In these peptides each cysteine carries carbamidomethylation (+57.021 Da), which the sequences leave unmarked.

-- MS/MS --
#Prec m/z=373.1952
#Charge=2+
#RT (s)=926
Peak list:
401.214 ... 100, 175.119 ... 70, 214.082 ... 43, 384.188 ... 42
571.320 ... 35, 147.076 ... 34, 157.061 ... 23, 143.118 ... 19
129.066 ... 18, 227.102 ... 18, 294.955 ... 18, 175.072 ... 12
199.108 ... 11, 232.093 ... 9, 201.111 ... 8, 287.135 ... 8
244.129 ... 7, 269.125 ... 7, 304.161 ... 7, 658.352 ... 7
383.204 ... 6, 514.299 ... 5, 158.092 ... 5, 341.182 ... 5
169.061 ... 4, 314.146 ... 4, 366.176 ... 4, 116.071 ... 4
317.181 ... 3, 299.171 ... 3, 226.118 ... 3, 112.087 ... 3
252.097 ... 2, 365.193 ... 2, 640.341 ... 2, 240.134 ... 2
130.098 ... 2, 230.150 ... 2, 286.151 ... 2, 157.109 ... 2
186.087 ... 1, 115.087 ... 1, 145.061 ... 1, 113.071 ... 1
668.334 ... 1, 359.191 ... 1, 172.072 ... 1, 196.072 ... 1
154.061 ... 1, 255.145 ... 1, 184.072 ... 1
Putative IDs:
1. SSGIPER (secure)
Formula: C30H52N10O12; Calculated monoisotopic mass: 744.3766 Da; Error: -1.0 ppm; Matched intensity: 77%; Bonds covered: 6 of 6
Fragment matches:
175.119 y1 +R
304.161 y2 +E
401.214 y3 +P
514.299 y4 +I
571.320 y5 +G
658.352 y6 +S
175.072 b2 +SS
232.093 b3 +G
157.109 y1-H2O
158.092 y1-NH3
286.151 y2-H2O
287.135 y2-NH3
383.204 y3-H2O
384.188 y3-NH3
640.341 y6-H2O
157.061 b2-H2O
214.082 b3-H2O
147.076 a2
145.061 SG internal
199.108 PE-CO internal
227.102 PE internal
112.087 imm(R-NH3)

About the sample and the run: Conditions of this sample: run type: standard. For these spectra the fragmentation method was HCD. These are synthetic peptides, not a digest.